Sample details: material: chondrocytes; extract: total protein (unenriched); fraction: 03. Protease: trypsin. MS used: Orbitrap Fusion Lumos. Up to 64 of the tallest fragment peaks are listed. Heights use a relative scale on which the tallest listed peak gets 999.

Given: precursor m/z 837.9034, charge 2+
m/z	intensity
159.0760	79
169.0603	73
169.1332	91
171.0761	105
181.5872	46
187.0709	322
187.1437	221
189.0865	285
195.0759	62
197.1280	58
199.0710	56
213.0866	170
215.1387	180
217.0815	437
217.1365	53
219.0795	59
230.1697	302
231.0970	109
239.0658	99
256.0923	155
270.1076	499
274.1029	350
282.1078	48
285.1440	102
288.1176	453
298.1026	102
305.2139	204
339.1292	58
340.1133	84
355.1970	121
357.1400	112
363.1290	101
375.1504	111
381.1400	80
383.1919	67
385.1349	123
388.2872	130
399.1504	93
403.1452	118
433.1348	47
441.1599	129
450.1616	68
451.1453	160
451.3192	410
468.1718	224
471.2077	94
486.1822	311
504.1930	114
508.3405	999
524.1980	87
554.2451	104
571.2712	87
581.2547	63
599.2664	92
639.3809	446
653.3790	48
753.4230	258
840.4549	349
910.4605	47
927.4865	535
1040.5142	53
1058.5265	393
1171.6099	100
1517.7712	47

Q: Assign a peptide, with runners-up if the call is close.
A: SEGETIMSSNMGK[TMTpro] 99%

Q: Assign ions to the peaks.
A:
- y1, 451.3192
- y2, 508.3405
- y3, 639.3809
- y4, 753.4230
- y5, 840.4549
- y6, 927.4865
- y7, 1058.5265
- y8, 1171.6099
- b2, 217.0815
- b3, 274.1029
- b4, 403.1452
- b5, 504.1930
- y6-17, 910.4605
- y7-18, 1040.5142
- b2-18, 199.0710
- b3-18, 256.0923
- b4-18, 385.1349
- b5-18, 486.1822
- b6-18, 599.2664
- a2, 189.0865
- a4, 375.1504
- internal-EG-28, 159.0760
- internal-EG-18, 169.0603
- internal-EG, 187.0709
- internal-TI-28, 187.1437
- internal-TI-18, 197.1280
- internal-ET-18, 213.0866
- internal-TI, 215.1387
- internal-MS, 219.0795
- internal-ET, 231.0970
- internal-GET-18, 270.1076
- internal-GET, 288.1176
- tag ion, 305.2139

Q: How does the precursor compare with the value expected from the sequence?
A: Theoretical m/z = 837.9035, thus error = -0.2 ppm.

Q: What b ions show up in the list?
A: b2, b3, b4 and b5.